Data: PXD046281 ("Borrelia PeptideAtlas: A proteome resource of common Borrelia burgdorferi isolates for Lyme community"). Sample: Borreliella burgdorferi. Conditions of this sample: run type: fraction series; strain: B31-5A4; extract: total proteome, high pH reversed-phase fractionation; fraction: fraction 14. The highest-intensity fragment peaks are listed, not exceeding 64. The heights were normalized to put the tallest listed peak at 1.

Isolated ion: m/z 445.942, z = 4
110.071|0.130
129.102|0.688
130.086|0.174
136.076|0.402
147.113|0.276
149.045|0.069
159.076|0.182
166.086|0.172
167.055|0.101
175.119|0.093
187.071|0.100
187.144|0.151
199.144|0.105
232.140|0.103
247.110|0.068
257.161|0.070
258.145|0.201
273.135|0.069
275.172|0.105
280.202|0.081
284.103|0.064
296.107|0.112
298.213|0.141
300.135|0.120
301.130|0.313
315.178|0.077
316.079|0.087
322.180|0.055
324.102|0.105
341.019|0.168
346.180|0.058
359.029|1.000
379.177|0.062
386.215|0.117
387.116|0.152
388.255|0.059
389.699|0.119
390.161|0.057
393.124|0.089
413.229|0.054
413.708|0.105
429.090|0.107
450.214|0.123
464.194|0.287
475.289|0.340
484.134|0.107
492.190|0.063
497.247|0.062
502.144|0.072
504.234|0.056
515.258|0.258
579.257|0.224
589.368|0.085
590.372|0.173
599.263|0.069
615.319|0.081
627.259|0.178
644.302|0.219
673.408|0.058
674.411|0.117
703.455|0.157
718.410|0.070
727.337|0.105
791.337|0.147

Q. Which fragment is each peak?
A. [(175.12, "y1 +R"), (232.14, "y2 +G"), (379.18, "y3 +M(ox)"), (450.21, "y4 +A"), (579.26, "y5 +E"), (389.70, "y7²⁺ +AK"), (504.23, "y9²⁺ +ND"), (301.13, "b2 +YH"), (464.19, "b3 +Y"), (627.26, "b4 +Y"), (315.18, "y3-CH4SO"), (386.22, "y4-CH4SO"), (515.26, "y5-CH4SO"), (273.14, "a2"), (599.26, "a4"), (110.07, "Imm-H"), (136.08, "Imm-Y")]

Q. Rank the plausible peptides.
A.
- YHYYM(ox)NDAKEAM(ox)GR (prob. 0.99)